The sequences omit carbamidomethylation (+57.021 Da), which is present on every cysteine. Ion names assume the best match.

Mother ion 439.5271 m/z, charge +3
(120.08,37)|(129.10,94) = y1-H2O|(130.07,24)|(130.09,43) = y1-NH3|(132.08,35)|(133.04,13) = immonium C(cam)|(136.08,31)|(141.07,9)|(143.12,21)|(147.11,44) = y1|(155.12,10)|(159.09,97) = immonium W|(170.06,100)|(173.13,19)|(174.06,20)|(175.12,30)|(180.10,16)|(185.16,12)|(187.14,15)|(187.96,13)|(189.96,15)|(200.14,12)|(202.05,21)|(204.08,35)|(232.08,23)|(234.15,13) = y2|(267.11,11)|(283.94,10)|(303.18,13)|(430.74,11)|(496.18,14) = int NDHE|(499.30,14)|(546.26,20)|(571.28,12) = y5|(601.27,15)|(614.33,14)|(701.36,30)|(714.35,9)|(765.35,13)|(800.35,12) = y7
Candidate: WCAVNDHEASK [probable, 90%]
Formula: C55H81N17O19S
Neutral mass: 1315.559 Da
Order not shown by the fragments: W1-V4, N5-D6, H7-A9

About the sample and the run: The protease here was trypsin. The data come from Q Exactive.